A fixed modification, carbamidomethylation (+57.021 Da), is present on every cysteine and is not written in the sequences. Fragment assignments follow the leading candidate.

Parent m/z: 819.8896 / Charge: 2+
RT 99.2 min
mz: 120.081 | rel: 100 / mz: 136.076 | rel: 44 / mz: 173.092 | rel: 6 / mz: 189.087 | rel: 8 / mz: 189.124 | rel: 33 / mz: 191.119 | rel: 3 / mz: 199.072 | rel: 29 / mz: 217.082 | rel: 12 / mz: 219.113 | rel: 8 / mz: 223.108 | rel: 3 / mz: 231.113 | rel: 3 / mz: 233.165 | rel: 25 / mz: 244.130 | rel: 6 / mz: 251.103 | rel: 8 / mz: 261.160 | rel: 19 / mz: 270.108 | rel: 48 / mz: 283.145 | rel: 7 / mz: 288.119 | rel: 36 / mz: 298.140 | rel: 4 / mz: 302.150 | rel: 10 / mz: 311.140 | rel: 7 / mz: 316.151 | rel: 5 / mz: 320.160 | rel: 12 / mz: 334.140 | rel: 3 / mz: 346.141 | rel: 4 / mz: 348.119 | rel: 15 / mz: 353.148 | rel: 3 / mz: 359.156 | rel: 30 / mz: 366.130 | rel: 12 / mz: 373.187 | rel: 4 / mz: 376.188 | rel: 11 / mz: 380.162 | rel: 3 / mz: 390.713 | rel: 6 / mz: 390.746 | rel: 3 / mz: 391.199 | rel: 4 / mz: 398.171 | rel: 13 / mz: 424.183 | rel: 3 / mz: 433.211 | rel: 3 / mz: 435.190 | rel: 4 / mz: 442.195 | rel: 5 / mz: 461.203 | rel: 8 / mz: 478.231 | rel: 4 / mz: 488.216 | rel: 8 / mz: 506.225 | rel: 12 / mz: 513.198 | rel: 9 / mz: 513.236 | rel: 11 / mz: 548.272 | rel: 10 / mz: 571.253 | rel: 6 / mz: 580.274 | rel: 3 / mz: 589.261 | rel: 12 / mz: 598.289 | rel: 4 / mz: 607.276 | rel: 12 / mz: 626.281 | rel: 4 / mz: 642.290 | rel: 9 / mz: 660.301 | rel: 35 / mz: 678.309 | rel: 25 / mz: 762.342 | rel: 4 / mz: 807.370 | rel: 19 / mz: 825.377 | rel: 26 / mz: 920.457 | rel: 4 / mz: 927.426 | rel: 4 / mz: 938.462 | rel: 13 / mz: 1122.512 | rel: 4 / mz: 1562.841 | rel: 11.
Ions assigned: 189.124 = y2 +LG, 217.082 = b2 +DT, 288.119 = b3 +A, 359.156 = b4 +A, 506.225 = b5 +F, 607.276 = b6 +T, 678.309 = b7 +A, 825.377 = b8 +F, 938.462 = b9 +L, 199.072 = b2-H2O, 270.108 = b3-H2O, 488.216 = b5-H2O, 589.261 = b6-H2O, 660.301 = b7-H2O, 807.370 = b8-H2O, 920.457 = b9-H2O, 1122.512 = b11-H2O, 189.087 = a2, 478.231 = a5, 173.092 = internal TA, 191.119 = internal AF-CO, 219.113 = internal AF, 223.108 = internal SY-CO, 233.165 = internal FL-CO, 244.130 = internal TAA, 251.103 = internal SY, 261.160 = internal FL, 283.145 = internal YF-CO, 298.140 = internal LDS-H2O, 302.150 = internal AFT-H2O, 311.140 = internal YF, 316.151 = internal LDS, 320.160 = internal AFT, 348.119 = internal DSY-H2O, 366.130 = internal DSY, 376.188 = internal FLD, 380.162 = internal SYF-H2O, 391.199 = internal TAAF, 398.171 = internal SYF, 513.198 = internal DSYF, 120.081 = imm(F), 136.076 = imm(Y)
Sequence: DTAAFTAFLDSYFLG - 0.99
PTMs: none
Chemical formula: C78H107N15O24
Monoisotopic mass: 1637.7613 Da
Intensity explained: 86%
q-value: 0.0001
Protein match: ATPase (FUT82_06450, A0A0B7GTE2)
Position in protein: 85-99

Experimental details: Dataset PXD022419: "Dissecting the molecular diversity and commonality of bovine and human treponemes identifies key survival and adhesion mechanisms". Sample conditions: organism: Treponema phagedenis; material: cell pellet. Protease used: trypsin. Note that the instrument was Q Exactive.